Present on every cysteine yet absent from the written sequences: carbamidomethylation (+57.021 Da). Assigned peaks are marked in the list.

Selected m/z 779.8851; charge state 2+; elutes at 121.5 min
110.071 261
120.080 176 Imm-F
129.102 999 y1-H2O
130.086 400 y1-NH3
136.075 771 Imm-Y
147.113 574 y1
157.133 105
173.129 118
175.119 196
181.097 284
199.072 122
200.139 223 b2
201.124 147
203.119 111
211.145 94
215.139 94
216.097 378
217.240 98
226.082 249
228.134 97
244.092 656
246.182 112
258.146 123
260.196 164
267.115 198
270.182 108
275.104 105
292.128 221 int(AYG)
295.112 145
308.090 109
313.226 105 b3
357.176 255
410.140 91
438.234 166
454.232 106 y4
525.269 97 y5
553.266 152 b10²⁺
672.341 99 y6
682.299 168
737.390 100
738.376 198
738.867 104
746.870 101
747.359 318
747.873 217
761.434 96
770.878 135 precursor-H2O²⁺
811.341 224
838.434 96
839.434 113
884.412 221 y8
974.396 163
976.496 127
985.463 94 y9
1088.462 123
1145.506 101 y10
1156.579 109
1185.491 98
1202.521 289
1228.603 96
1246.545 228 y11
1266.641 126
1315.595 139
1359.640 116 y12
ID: AKLTCTPDFAYGSK
Posterior probability: 0.99
Mods: only the fixed ones | Error: +3.8 ppm | Bond coverage: 9 of 13 | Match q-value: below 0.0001 | Protein: peptidylprolyl isomerase (fkbp1aa, Q6PBJ8) | Position in protein: 73-86 | Precursor neutral mass: 1557.756 Da | Order not fixed by the main ion series: A1-K2, P7-D8, Y11-S13

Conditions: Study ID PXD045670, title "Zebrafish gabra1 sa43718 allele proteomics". Species: Danio rerio. Experimental condition: material: whole brain homogenate. enzyme=trypsin. Data acquired on Q Exactive.